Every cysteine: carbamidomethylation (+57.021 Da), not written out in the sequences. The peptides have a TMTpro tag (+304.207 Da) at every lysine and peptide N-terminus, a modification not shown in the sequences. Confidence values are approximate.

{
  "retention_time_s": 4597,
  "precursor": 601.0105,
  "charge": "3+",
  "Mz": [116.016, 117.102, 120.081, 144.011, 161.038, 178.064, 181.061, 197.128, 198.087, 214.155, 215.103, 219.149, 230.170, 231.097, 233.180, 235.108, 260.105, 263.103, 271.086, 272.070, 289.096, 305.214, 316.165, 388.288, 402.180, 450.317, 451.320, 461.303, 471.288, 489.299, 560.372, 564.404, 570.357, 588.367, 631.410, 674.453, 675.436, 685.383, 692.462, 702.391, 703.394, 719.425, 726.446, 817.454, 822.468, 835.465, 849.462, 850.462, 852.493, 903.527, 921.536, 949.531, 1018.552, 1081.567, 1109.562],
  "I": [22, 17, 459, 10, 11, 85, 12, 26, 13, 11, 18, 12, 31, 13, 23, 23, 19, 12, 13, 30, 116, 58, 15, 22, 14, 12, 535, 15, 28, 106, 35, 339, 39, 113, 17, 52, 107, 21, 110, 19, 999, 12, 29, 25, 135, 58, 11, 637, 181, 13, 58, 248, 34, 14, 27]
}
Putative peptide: PSVDFVCQLK
Confidence: 99%
Also possible: none found
Chemical formula: C69[13C]14H135N15[15N]4O22S
Monoisotopic mass: 1800.0101 Da
Error: -0.2 ppm
Matched intensity: 90%
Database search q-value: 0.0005
Precursor neutral mass: 1800.010 Da
Stretches of unproven order: P1-S2
Matched peaks:
120.08	Imm-F
215.10	int(VD)
235.11	int(DF-28)
260.11	int(VC)
263.10	int(DF)
289.10	int(CQ)
305.21	cleaved tag
402.18	int(CQL)
451.32	y1
461.30	a2
471.29	b2-18
489.30	b2
560.37	a3
564.40	y2
570.36	b3-18
588.37	b3
674.45	y3-18
675.44	y3-17
685.38	b4-18
692.46	y3
703.39	b4
822.47	a5
835.47	y4-17
850.46	b5
852.49	y4
921.54	a6
949.53	b6
1081.57	a7
1109.56	b7

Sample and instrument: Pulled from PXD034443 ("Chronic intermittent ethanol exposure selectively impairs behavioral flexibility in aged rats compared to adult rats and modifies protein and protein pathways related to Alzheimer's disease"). The sample analysed here came from Rattus norvegicus. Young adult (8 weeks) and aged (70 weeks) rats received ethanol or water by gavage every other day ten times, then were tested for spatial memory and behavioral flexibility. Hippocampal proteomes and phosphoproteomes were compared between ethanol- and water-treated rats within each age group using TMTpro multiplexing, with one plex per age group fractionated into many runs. Sample conditions: material: hippocampus; time: aged (70 weeks old at start); tmt mix: ethanol gavage and water gavage rats; fraction: 10. Proteolysis: trypsin. The data come from Q Exactive HF.